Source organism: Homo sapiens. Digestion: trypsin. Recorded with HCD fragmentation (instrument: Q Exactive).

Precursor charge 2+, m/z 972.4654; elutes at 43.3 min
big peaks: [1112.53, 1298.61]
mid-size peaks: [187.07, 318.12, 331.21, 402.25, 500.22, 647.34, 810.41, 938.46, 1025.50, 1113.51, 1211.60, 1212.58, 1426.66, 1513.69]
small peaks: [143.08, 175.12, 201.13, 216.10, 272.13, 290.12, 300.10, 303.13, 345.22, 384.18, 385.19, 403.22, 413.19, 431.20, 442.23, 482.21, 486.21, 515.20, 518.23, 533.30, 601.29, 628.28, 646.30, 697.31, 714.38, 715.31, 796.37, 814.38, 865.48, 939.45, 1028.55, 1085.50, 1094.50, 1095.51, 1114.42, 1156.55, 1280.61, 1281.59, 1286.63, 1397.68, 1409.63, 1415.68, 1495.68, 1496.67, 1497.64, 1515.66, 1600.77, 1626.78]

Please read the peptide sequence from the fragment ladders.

Precursor m/z 972.4654, charge 2+, neutral mass 1942.916 Da.

In the y series, reading runs from the C-terminus and begins at water plus a proton (19.018):
y1 175.12: +156.10 = R
y(n) 331.21: +156.09 = a gap consistent with R, or G + V
y(n) 402.25: +71.04 = A
y(n) 533.30: +131.05 = M
y(n) 647.34: +114.04 = N
y(n) 810.41: +163.07 = Y
y(n) 938.46: +128.05 = Q
y(n) 1025.50: +87.04 = S
y(n) 1112.53: +87.03 = S
y(n) 1211.60: +99.07 = V
Gap from the last y ion to MH+: 732.32 = a stretch that the mass alone does not identify

Here is the b series, read from the N-terminus and starting from a proton (1.007):
b(n) 187.07: +186.06 = a gap consistent with W, or A + D, or E + G
b(n) 318.12: +131.05 = M
b(n) 431.20: +113.08 = L/I
b(n) 518.23: +87.03 = S
b(n) 646.30: +128.07 = Q

The complement of y 1211.60 lies 87.03 from b 646.30: S

That gives {186.06}MLSQSVSSQYNMA{156.09}R; these steps do not settle the rest. L = Leu or Ile.

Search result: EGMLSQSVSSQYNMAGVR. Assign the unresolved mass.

EG weighs 186.064, for the gap of 186.06.
GV weighs 156.090, for the gap of 156.09.
Whole peptide: calculated 1942.888 Da, measured 1942.916.

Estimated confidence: very strong, 99%
Annotation: y1 = 175.12; b2 = 187.07; int LS = 201.13; int SQ = 216.10; a3 = 290.12; b3-H2O = 300.10; int SQS = 303.13; b3 = 318.12; y3 = 331.21; y4 = 402.25; b4-H2O = 413.19; b4 = 431.20; b5-H2O = 500.22; b5 = 518.23; y5 = 533.30; b6-H2O = 628.28; b6 = 646.30; y6 = 647.34; b7-H2O = 715.31; y7 = 810.41; b8-H2O = 814.38; y8 = 938.46; y9 = 1025.50; y10-H2O = 1094.50; y10-NH3 = 1095.51; y10 = 1112.53; y11 = 1211.60; y12-H2O = 1280.61; y12-NH3 = 1281.59; y12 = 1298.61; y14-NH3 = 1496.67; y15 = 1626.78